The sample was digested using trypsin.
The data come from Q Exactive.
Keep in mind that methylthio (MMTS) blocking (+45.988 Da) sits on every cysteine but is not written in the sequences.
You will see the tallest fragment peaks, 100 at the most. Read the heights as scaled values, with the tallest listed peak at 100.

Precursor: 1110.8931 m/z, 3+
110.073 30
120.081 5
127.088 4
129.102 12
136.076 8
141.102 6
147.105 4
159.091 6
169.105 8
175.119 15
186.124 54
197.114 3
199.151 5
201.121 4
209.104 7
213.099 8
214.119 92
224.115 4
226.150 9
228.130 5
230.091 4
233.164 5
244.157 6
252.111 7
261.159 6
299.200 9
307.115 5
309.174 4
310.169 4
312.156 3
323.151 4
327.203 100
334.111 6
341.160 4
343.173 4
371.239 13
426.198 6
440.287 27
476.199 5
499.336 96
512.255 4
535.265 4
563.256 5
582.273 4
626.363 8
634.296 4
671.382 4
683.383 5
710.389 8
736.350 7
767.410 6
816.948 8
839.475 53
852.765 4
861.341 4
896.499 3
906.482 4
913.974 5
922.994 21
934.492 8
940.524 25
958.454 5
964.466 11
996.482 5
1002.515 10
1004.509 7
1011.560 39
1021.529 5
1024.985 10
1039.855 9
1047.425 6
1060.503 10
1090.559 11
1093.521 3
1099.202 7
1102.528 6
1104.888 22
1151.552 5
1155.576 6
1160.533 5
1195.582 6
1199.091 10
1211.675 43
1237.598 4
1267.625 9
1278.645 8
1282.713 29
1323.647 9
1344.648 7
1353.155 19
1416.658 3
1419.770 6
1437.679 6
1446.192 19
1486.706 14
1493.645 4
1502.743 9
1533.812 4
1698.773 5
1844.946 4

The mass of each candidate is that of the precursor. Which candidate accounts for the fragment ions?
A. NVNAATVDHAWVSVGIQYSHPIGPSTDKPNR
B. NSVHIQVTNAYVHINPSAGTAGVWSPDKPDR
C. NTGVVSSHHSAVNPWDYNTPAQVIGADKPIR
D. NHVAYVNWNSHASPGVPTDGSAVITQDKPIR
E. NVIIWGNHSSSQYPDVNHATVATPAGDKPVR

E, which is NVIIWGNHSSSQYPDVNHATVATPAGDKPVR.

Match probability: 99%
Ion assignments:
- 327.203: b3
- 499.336: y4
- 214.119: b2
- 186.124: y3^2
- 839.475: y8
- 1211.675: y12
- 1011.560: y10
- 110.073: Imm-H
- 1282.713: y13
- 440.287: b4
- 940.524: y9
- 1104.888: prec-H2O^3
- 922.994: y18^2
- 1353.155: y26^2
- 1446.192: y27^2
- 175.119: y1
- 1486.706: b13
- 371.239: y3
- 1090.559: b10-H2O
- 1199.091: y23^2
- 1024.985: b18^2
- 1060.503: b19^2
- 1267.625: y24^2
- 1502.743: y28^2
- 1323.647: b12
- 1039.855: y29^3
- 934.492: b8
- 626.363: b5
- 710.389: y14^2
- 816.948: y16^2
- 136.076: Imm-Y
- 1344.648: y26-NH3^2
- 1004.509: y19^2
- 209.104: internal-HA
- 252.111: internal-NH
- 1419.770: y14
- 1195.582: b11
- 159.091: Imm-W
- 1155.576: y22^2
- 1437.679: y27-NH3^2
- 426.198: internal-PDVN
- 767.410: y15^2
- 563.256: internal-PDVNH
- 1021.529: b9
- 1151.552: b21-H2O^2
- 683.383: b6
- 913.974: y18-H2O^2
- 1698.773: b15
- 1844.946: y18
- 1237.598: b23-H2O^2
- 634.296: internal-PDVNHA
- 1533.812: y15
- 224.115: internal-NH-CO
- 671.382: y6
- 312.156: internal-PDV
- 1416.658: b27^2